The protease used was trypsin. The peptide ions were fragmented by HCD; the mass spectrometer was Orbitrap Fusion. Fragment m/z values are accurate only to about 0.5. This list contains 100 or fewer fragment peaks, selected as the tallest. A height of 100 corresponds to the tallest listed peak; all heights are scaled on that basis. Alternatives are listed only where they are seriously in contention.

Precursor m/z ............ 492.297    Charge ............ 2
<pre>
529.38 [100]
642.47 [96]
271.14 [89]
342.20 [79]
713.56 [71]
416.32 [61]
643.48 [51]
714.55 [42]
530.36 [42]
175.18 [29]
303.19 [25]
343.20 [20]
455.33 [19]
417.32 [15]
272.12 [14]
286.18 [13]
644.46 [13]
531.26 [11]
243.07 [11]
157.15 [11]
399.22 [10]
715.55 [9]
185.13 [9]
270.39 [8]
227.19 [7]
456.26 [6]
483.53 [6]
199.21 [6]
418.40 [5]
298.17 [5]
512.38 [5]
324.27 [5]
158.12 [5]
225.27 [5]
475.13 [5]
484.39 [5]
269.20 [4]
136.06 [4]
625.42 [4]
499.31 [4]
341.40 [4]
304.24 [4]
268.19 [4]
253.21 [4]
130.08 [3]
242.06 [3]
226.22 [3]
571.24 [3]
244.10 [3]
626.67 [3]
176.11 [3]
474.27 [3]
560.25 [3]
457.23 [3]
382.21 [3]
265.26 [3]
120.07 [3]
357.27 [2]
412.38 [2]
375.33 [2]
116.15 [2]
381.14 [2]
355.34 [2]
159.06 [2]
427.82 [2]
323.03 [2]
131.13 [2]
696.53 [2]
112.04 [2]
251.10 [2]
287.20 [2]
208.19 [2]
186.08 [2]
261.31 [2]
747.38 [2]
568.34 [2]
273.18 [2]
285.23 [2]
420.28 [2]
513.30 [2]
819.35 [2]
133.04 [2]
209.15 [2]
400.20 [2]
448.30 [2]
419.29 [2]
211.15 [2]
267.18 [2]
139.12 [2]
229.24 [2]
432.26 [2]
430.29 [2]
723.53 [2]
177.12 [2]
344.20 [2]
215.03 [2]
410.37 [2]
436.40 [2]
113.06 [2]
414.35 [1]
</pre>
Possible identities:
1) (+27.99)-EIALILQR 35%
2) (+27.99)-EIAIILQR 35%
3) something else 30%
I/L variants: identical fragment masses.
Neutral mass: 982.579 Da
Marked peaks under the best match:
y1 175.18
y2 303.19
y3 416.32
y4 529.38
y5 642.47
y6 713.56
b2 271.14
b3 342.20
b4 455.33
y1-18 157.15
y2-17 286.18
y3-17 399.22
y4-17 512.38
y5-17 625.42
y6-17 696.53
b2-18 253.21
b3-18 324.27
a1 130.08
a2 243.07
y3-17+i 400.20
y3+i 417.32
b4+i 456.26
y4-17+i 513.30
y4+i 530.36
y5+i 643.48
y6+i 714.55